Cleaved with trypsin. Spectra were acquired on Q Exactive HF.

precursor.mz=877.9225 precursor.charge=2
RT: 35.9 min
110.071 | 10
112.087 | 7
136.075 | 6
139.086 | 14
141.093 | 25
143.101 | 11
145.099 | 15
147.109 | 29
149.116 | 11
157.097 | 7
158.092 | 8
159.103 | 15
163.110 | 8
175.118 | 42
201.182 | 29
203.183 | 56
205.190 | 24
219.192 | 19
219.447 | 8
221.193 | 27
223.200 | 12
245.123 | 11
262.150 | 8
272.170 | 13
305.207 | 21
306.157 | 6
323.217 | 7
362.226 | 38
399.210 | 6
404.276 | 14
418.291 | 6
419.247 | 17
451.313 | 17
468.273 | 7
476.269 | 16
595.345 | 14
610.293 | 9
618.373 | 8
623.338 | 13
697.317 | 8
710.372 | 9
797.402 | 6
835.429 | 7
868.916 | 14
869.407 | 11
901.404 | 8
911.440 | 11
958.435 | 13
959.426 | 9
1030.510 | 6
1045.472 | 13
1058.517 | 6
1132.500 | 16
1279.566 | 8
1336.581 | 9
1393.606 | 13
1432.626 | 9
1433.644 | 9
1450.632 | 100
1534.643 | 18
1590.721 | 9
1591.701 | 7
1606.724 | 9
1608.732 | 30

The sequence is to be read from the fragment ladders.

Precursor record: m/z 877.9225 | charge 2+ | neutral mass 1753.830 Da.

Here is the y series, read from the C-terminus and starting from water plus a proton (19.018):
y1 175.118: +156.100 = R
y2 262.150: +87.032 = S
y ion 610.293: +348.143 = a gap of unknown composition
y ion 697.317: +87.024 = S
y ion 901.404: +204.087 = perhaps F + G (order unknown)
y ion 958.435: +57.031 = G
y ion 1045.472: +87.037 = S
y ion 1132.500: +87.028 = S
y ion 1279.566: +147.066 = F
y ion 1336.581: +57.015 = G
y ion 1393.606: +57.025 = G
Final y -> MH+: 361.23 = G with the terminal +304.21

For the b series, read from the N-terminus and start from a proton (1.007):
b1 362.226: +361.219 = G with the terminal +304.21
b2 419.247: +57.021 = G
b3 476.269: +57.022 = G
b4 623.338: +147.069 = F
b5 710.372: +87.034 = S
b6 797.402: +87.030 = S
b ion 911.440: +114.038 = a gap consistent with N, or G + G
b ion 1058.517: +147.077 = F

Given the precursor mass, the b ion at 911.440 and the y ion at 901.404 break bonds that are 57.00 apart: G

Partial sequence: (+304.21)-GGGFSSGGFS[348.143 Da]SR.

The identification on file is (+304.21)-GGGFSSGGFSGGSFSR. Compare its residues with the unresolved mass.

GGSF accounts for the 348.143 gap (calc. 348.143).
Total: 1753.833 Da calculated, 1753.830 Da from the precursor.

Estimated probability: 0.99
Marked peaks:
175.118,y1
262.150,y2
610.293,y6
697.317,y7
901.404,y9
958.435,y10
1045.472,y11
1132.500,y12
1279.566,y13
1336.581,y14
1393.606,y15
362.226,b1
419.247,b2
476.269,b3
623.338,b4
710.372,b5
797.402,b6
911.440,b8
1058.517,b9
158.092,y1-NH3
245.123,y2-NH3
595.345,a4
868.916,precursor-H2O^2+
869.407,precursor-NH3^2+
112.087,imm R-NH3